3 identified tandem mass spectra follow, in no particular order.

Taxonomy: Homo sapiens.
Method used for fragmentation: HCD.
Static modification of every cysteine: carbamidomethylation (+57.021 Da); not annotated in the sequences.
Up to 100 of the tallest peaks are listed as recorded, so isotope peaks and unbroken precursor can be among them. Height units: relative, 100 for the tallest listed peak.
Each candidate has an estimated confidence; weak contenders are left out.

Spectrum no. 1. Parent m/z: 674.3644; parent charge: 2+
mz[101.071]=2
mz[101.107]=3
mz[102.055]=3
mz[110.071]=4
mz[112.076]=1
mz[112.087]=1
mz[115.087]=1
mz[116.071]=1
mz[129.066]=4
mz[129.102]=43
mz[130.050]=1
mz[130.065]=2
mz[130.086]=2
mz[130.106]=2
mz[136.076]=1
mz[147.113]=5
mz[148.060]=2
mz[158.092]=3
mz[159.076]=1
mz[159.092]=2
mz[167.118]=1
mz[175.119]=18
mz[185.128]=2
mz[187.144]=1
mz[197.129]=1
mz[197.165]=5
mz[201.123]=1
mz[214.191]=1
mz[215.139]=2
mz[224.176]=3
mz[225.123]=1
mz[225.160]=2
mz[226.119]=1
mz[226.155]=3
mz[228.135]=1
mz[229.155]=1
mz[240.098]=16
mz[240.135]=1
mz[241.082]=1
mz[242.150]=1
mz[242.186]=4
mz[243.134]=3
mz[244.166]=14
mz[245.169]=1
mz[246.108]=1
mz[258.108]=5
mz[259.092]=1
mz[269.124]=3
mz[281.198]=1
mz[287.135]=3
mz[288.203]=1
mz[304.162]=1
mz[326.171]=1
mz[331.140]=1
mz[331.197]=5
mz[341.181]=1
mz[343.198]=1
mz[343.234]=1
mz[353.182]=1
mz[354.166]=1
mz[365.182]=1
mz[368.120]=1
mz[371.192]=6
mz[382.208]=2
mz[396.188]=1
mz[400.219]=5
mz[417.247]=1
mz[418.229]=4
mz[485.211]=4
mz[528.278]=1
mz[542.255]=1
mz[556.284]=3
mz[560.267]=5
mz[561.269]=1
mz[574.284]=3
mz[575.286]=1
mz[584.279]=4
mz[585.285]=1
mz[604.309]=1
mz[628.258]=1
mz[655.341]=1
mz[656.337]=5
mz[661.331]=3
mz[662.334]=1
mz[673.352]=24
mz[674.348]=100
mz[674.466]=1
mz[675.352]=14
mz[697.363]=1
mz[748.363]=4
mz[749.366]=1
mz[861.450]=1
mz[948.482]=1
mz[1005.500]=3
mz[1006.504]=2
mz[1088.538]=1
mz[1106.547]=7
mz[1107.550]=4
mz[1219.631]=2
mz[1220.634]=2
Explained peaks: 129.102 y1-H2O | 244.166 y2 | 1106.547 y11 | 331.197 y3 | 400.219 y4-H2O | 147.113 y1 | 418.229 y4 | 242.186 b2 | 748.363 y7 | 1107.550 y11 isotope | 1005.500 y10 | 224.176 b2-H2O | 226.155 y2-H2O | 661.331 y6 | 101.107 a1 | 159.092 immonium W | 130.086 y1-NH3 | 1219.631 y12 | 225.160 b2-NH3 | 1006.504 y10 isotope | 1220.634 y12 isotope | 245.169 y2 isotope | 604.309 y5 | 861.450 y8 | 948.482 y9 | 214.191 a2 | 662.334 y6 isotope | 749.366 y7 isotope | 246.108 int(TGS) | 331.140 int(SGW) | 1088.538 y11-H2O | 343.234 b3
Peptide: KLTGSLSGWSSPK - 99%
Mods: none
Matched intensity: 31%
Protein match: Aconitate hydratase, mitochondrial (ACO2, Q99798)
Order not fixed by the main ion series: none

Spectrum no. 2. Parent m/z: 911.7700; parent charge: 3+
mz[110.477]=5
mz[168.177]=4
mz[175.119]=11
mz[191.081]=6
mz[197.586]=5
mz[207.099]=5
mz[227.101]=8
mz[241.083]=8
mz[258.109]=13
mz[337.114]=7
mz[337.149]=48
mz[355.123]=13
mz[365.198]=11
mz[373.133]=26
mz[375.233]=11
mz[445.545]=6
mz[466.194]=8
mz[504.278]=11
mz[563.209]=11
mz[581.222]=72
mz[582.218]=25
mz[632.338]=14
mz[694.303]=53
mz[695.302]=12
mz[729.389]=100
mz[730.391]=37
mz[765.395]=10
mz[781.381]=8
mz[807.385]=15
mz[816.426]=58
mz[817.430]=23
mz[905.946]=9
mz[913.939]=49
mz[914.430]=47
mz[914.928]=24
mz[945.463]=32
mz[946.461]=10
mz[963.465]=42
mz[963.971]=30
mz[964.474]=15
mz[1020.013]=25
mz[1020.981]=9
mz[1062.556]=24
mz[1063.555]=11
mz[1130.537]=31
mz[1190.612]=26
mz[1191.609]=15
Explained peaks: 729.389 y7 | 816.426 y8 | 913.939 y18²⁺ | 730.391 y7 isotope | 945.463 y9 | 1130.537 y12 | 373.133 int(EGEG) | 817.430 y8 isotope | 632.338 y6 | 258.109 int(GAE) | 504.278 y4 | 375.233 y3 | 175.119 y1 | 365.198 y7²⁺ | 946.461 y9 isotope
Peptide: [Carbamyl]-SPQALVPNGRQPEGEGGAESPGAESLR - 90%
Mods: carbamylation on the N-terminus
Matched intensity: 42%
Protein match: Transmembrane protein 79 (TMEM79, Q9BSE2)
Order not fixed by the main ion series: S1-G9, R10-E15, G16-A18, G22-A23, S25-L26

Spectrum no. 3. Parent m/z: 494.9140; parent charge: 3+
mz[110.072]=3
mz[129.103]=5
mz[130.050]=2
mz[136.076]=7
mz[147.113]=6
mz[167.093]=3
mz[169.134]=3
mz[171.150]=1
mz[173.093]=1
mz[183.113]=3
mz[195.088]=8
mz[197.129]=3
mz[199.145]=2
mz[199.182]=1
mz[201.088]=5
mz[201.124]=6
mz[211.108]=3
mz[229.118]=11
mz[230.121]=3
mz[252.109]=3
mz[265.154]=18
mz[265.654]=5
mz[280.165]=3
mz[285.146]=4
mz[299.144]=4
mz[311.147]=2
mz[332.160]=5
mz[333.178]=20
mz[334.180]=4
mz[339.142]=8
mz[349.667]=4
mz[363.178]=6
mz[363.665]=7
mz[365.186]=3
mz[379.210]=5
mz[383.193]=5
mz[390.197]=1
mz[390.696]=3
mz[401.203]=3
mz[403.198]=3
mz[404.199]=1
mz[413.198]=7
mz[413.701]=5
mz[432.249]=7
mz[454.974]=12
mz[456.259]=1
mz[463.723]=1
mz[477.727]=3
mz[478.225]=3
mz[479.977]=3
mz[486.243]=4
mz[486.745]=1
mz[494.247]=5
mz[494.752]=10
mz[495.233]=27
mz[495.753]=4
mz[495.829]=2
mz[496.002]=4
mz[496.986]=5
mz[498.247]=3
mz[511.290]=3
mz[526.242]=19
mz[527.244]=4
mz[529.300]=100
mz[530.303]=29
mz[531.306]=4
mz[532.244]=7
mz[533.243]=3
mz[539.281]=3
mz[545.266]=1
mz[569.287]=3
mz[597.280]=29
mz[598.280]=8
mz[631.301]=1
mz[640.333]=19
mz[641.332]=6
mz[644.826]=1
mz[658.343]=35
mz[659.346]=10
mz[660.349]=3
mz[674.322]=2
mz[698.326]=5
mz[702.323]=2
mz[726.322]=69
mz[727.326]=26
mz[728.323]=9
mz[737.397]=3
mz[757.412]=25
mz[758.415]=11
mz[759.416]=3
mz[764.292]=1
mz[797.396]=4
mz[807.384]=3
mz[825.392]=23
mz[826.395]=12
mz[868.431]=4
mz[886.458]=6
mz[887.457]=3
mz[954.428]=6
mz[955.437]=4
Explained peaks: 529.300 y5 | 726.322 b7 | 658.343 y6 | 530.303 y5 isotope | 597.280 b6 | 727.326 b7 isotope | 757.412 y7 | 825.392 b8 | 333.178 y3 | 640.333 y6-H2O | 526.242 b5 | 265.154 y5²⁺ | 826.395 b8 isotope | 229.118 int(EV) | 758.415 y7 isotope | 659.346 y6 isotope | 728.323 b7 2nd isotope | 195.088 b2 | 598.280 b6 isotope | 363.665 b7²⁺ | 432.249 y4 | 532.244 int(PAYAE) | 136.076 immonium Y | 413.198 b8²⁺ | 954.428 b9 | 641.332 y6-H2O isotope | 147.113 y1 | 201.124 int(EV-CO) | 363.178 b4 | 886.458 y8 | 201.088 int(AE) | 129.103 y1-H2O | 265.654 y5²⁺ isotope | 383.193 int(EPVG) | 379.210 y7²⁺ | 698.326 a7 | 413.701 b8²⁺ isotope | 332.160 int(PAY) | 531.306 y5 2nd isotope | 527.244 b5 isotope | 299.144 b6²⁺ | 955.437 b9 isotope | 797.396 a8 | 334.180 y3 isotope | 759.416 y7 2nd isotope | 110.072 immonium H | 511.290 y5-H2O | 169.134 int(PV-CO) | 807.384 b8-H2O | 498.247 a5 | 230.121 int(EV) isotope | 533.243 int(PAYAE) isotope | 660.349 y6 2nd isotope | 197.129 int(PV) | 211.108 int(EV-H2O) | 569.287 a6 | 167.093 y3²⁺ | 403.198 int(PAYA) | 887.457 y8 isotope | 173.093 int(AE-CO) | 644.826 y12²⁺ | 404.199 int(PAYA) isotope
Peptide: GHPAYAEVEPVGEK - 99%
Mods: none
Matched intensity: 82%
Protein match: Plexin domain-containing protein 2 (PLXDC2, Q6UX71)
Order not fixed by the main ion series: G1-H2, P3-A4, G12-E13